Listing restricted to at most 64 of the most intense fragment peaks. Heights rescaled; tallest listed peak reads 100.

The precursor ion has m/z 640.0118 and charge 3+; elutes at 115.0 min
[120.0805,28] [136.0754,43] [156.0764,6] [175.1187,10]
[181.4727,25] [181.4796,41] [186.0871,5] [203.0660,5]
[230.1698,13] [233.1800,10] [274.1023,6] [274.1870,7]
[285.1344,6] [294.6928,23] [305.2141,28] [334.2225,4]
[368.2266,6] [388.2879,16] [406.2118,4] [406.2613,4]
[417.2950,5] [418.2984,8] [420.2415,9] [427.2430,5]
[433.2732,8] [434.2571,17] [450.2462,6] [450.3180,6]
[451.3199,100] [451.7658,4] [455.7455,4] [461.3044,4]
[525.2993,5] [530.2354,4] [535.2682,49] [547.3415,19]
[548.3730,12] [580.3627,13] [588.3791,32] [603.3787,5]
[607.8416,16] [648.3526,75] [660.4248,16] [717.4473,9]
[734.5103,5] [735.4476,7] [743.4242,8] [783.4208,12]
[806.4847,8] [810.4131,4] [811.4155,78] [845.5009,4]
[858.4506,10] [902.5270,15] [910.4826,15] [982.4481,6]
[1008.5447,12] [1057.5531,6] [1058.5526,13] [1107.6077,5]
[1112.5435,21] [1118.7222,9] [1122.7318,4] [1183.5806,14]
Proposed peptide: [TMTpro]-DDLYVSDAFHK[TMTpro]
Certainty: 99%
Modified residues: a TMTpro tag on the N-terminus and a TMTpro tag on K11
Theoretical neutral mass: 1917.0129 Da
Precursor mass error: +0.3 ppm
Share of listed intensity explained: 59%
Neutral mass: 1917.014 Da
Explained peaks: 451.3199 = y1+ | 588.3791 = y2+ | 294.6928 = y2++ | 735.4476 = y3+ | 368.2266 = y3++ | 806.4847 = y4+ | 1008.5447 = y6+ | 1107.6077 = y7+ | 420.2415 = b1+ | 535.2682 = b2+ | 648.3526 = b3+ | 811.4155 = b4+ | 910.4826 = b5+ | 1112.5435 = b7+ | 1183.5806 = b8+ | 783.4208 = a4+ | 203.0660 = int SD | 274.1023 = int SDA | 285.1344 = int FH | 120.0805 = imm(F) | 136.0754 = imm(Y) | 305.2141 = cleaved tag

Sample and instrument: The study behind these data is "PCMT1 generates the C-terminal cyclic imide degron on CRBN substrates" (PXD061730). Organisms in this study: Homo sapiens and Mus musculus. The protease here was trypsin. MS/MS on Orbitrap Eclipse, fragmentation by HCD.